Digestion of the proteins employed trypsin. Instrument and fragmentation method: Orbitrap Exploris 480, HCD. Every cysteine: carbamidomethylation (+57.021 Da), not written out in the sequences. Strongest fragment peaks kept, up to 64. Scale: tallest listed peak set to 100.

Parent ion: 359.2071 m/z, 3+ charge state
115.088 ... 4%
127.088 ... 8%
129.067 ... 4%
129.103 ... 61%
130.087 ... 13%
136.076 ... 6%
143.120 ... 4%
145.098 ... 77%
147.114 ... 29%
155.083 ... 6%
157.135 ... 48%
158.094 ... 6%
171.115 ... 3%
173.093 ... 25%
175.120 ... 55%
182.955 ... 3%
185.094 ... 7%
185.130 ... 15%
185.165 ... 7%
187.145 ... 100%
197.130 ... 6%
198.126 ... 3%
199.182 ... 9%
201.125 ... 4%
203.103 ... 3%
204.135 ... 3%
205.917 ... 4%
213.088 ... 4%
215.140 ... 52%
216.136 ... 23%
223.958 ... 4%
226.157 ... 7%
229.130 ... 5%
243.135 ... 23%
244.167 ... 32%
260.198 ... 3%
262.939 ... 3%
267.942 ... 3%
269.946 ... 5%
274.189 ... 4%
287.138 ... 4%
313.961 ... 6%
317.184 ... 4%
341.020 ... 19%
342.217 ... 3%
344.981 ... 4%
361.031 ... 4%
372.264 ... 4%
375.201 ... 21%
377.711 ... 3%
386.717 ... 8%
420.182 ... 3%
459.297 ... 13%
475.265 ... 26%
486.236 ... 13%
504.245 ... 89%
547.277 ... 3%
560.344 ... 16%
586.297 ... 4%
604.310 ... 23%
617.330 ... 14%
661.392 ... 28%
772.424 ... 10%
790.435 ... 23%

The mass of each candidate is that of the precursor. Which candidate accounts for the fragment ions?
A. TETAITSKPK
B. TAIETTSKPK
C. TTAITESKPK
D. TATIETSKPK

Answer: B
The b and y ions that match come to 5 for A, 8 for B, 5 for C and 6 for D.

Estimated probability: 99%
Peaks accounted for:
* 147.114 = y(1)
* 244.167 = y(2)
* 372.264 = y(3)
* 459.297 = y(4)
* 560.344 = y(5)
* 661.392 = y(6)
* 790.435 = y(7)
* 173.093 = b(2)
* 129.103 = y(1)-H2O
* 130.087 = y(1)-NH3
* 226.157 = y(2)-H2O
* 772.424 = y(7)-H2O
* 386.717 = y(7)-H2O^2
* 155.083 = b(2)-H2O
* 145.098 = a(2)
* 317.184 = internal TSK